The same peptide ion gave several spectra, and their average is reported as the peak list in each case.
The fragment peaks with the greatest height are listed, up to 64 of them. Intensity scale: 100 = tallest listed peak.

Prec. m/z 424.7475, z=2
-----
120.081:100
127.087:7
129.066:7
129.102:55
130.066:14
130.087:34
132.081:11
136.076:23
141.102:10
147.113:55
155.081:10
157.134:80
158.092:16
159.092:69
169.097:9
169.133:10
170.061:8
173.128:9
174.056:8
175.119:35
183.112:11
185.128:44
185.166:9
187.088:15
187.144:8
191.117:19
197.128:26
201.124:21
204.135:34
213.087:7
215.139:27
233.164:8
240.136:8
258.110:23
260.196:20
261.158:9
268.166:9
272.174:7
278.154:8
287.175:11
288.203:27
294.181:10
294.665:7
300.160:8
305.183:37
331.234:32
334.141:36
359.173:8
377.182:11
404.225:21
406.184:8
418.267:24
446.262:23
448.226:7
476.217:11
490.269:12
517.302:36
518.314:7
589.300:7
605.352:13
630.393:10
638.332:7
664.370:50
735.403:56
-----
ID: IAFADALK (prob. 0.99)
Chemical formula: C40H65N9O11; Explained intensity: 48%; Bonds covered: 7 of 7
Interpreted peaks:
-----
120.081:100 <imm(F)>
127.087:7 <none>
129.066:7 <none>
129.102:55 <y1-H2O>
130.066:14 <none>
130.087:34 <y1-NH3>
132.081:11 <none>
136.076:23 <none>
141.102:10 <none>
147.113:55 <y1>
155.081:10 <none>
157.134:80 <a2>
158.092:16 <none>
159.092:69 <none>
169.097:9 <none>
169.133:10 <none>
170.061:8 <none>
173.128:9 <none>
174.056:8 <none>
175.119:35 <none>
183.112:11 <none>
185.128:44 <b2>
185.166:9 <none>
187.088:15 <none>
187.144:8 <none>
191.117:19 <none>
197.128:26 <none>
201.124:21 <none>
204.135:34 <none>
213.087:7 <none>
215.139:27 <none>
233.164:8 <none>
240.136:8 <none>
258.110:23 <internal-ADA>
260.196:20 <y2>
261.158:9 <none>
268.166:9 <none>
272.174:7 <none>
278.154:8 <none>
287.175:11 <none>
288.203:27 <none>
294.181:10 <none>
294.665:7 <none>
300.160:8 <internal-DAL>
305.183:37 <none>
331.234:32 <y3>
334.141:36 <internal-FAD>
359.173:8 <none>
377.182:11 <none>
404.225:21 <none>
406.184:8 <none>
418.267:24 <none>
446.262:23 <y4>
448.226:7 <none>
476.217:11 <none>
490.269:12 <none>
517.302:36 <y5>
518.314:7 <none>
589.300:7 <b6>
605.352:13 <none>
630.393:10 <none>
638.332:7 <none>
664.370:50 <y6>
735.403:56 <y7>
-----

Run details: The sample is from Escherichia coli. Ions fragmented via HCD.